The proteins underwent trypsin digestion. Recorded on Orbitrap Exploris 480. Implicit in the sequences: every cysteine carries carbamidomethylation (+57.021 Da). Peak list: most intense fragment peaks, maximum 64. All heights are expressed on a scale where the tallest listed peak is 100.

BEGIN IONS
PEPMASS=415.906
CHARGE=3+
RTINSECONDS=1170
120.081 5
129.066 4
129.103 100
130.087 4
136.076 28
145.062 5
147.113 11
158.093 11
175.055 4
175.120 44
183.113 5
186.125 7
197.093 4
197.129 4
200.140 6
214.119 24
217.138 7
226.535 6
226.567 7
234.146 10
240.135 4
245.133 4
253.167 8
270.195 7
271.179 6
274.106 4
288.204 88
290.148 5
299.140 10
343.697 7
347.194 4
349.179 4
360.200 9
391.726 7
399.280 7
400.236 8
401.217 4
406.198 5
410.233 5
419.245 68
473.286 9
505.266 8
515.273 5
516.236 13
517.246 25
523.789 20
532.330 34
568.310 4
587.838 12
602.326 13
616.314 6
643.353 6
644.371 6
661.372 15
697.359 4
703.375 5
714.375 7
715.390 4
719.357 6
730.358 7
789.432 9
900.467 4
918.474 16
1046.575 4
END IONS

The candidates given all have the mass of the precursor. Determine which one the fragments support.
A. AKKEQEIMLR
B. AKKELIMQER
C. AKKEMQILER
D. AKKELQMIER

Option A. Per candidate, the matched b and y ions number 12 for A, 7 for B, 7 for C and 7 for D.

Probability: 0.99
Ions assigned:
158.09  y1-NH3
175.12  y1
183.11  b2-NH3
200.14  b2
217.14  int IM-CO
245.13  int IM
270.20  y2-H2O
271.18  y2-NH3
288.20  y2
349.18  b6-NH3 2+
410.23  precursor-NH3 3+
419.25  y3
515.27  y8-NH3 2+
523.79  y8 2+
532.33  y4
568.31  b5-NH3
587.84  y9 2+
661.37  y5
697.36  b6-NH3
714.38  b6
789.43  y6
900.47  y7-H2O
918.47  y7
1046.58  y8